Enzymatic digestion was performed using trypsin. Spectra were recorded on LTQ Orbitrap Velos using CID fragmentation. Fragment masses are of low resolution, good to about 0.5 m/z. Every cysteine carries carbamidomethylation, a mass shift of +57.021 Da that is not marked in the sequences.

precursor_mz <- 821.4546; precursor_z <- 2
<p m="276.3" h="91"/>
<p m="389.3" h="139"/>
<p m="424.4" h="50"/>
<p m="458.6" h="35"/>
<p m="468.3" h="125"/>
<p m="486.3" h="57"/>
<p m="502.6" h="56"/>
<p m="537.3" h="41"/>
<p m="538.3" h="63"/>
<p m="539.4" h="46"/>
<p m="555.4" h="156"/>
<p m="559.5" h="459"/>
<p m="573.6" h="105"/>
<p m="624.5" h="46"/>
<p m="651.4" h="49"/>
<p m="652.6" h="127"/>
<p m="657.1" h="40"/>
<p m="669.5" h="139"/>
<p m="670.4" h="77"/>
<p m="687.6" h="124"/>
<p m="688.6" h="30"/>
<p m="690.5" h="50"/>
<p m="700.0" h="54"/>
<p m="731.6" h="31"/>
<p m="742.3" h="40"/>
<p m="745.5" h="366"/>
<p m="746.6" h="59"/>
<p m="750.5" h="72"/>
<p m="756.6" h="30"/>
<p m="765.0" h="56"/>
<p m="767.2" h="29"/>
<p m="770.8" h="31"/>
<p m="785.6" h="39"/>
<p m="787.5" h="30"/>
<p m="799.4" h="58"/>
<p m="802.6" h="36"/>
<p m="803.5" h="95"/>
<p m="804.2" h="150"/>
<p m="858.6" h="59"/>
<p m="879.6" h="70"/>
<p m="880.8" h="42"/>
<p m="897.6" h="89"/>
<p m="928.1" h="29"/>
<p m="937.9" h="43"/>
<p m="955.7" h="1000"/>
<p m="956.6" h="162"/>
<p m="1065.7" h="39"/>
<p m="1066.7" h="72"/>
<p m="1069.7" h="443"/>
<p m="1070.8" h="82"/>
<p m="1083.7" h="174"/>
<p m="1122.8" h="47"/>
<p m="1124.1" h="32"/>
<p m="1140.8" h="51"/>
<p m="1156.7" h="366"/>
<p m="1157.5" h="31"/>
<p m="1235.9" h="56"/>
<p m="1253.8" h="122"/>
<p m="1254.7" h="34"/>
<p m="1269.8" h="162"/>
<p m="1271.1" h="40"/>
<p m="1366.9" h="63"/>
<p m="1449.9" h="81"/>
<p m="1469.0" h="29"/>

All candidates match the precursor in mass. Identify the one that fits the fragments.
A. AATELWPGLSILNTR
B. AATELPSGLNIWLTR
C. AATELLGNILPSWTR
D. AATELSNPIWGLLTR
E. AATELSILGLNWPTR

D (AATELSNPIWGLLTR). Matching the b and y ions to the spectrum gives 8 for A, 14 for B, 9 for C, 21 for D and 14 for E.

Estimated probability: 99%
What each peak is:
y2: 276.3
y3: 389.3
b5-H2O: 468.3
b5: 486.3
b6-H2O: 555.4
y5: 559.5
b7-H2O: 669.5
b7: 687.6
b7 13C: 688.6
y12^2: 700.0
y6: 745.5
y6 13C: 746.6
y13^2: 750.5
y7: 858.6
b9-H2O: 879.6
b9-H2O 13C: 880.8
b9: 897.6
y8: 955.7
y8 13C: 956.6
b10-H2O: 1065.7
b10-NH3: 1066.7
y9: 1069.7
y9 13C: 1070.8
b10: 1083.7
b11-H2O: 1122.8
b11: 1140.8
y10: 1156.7
b12-H2O: 1235.9
b12: 1253.8
b12 13C: 1254.7
y11: 1269.8
b13: 1366.9
b14-H2O: 1449.9